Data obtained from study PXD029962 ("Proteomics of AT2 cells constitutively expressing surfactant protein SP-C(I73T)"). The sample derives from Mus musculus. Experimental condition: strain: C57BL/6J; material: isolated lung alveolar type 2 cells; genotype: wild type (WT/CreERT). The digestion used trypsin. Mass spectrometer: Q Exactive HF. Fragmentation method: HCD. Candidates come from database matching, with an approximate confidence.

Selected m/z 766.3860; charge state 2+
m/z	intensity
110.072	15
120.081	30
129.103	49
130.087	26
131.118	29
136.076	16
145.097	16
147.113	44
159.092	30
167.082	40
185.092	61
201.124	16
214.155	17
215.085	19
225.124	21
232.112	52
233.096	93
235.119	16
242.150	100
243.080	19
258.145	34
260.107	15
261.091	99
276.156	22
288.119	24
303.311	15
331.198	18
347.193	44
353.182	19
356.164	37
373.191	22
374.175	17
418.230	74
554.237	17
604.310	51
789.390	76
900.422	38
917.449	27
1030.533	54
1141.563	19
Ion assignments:
internal LQ 242.150
b2 261.091
a2 233.096
y7 789.390
y4 418.230
y9 1030.533
y5 604.310
y1-18 129.103
y1 147.113
y3 347.193
y8-17 900.422
b3-18 356.164
y2-18 258.145
imm(W) 159.092
y8 917.449
y1-17 130.087
y2 276.156
internal MLQ 373.191
b2-18 243.080
y10-17 1141.563
b3 374.175
internal LQ-28 214.155
Match: EMLQLQGQWAAEK
Assignment confidence: 99%
Mods: none | Calculated mass: 1530.7501 Da | Explained intensity: 69% | Protein's organism: Mus musculus | Precursor neutral mass: 1530.757 Da | Order not fixed by the main ion series: E1-M2, G7-Q8